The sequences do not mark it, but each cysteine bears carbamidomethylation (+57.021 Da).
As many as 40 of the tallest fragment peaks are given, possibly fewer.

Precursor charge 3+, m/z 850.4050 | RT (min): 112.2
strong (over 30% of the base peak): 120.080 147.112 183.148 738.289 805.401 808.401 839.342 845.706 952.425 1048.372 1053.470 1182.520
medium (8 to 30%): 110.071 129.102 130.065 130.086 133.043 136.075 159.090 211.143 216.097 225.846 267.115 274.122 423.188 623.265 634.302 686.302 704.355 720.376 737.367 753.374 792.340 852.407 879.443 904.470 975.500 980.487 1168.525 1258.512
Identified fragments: 120.080 [imm(F)]; 129.102 [y1-H2O]; 130.086 [y1-NH3]; 133.043 [imm(C(cam))]; 147.112 [y1]; 267.115 [a2]; 704.355 [y6]; 805.401 [y7]; 904.470 [y8]; 975.500 [y9]; 1168.525 [b10]
Leading candidate: M[Oxidation]FPTQGFTEIVFCAVTSNEQVK
Assignment confidence: very likely, 90%
Mass error: -1.8 ppm
Explained intensity: 31%
From protein: Histone acetyltransferase KAT2A (KAT2A, Q92830)
Residues: 567-588
Organism: Homo sapiens
Another precursor seems to contribute: LCYVALDFEQEMATAASSSSLEK (3+), giving 274.122 [b2]; 720.376 [b6]; 737.367 [y7]; 808.401 [y8]; 879.443 [y9]; 980.487 [y10]

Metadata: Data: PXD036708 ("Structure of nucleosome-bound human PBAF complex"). The material is from Homo sapiens. Proteins were cut into peptides with trypsin. Instrument = Q Exactive; fragmentation = HCD.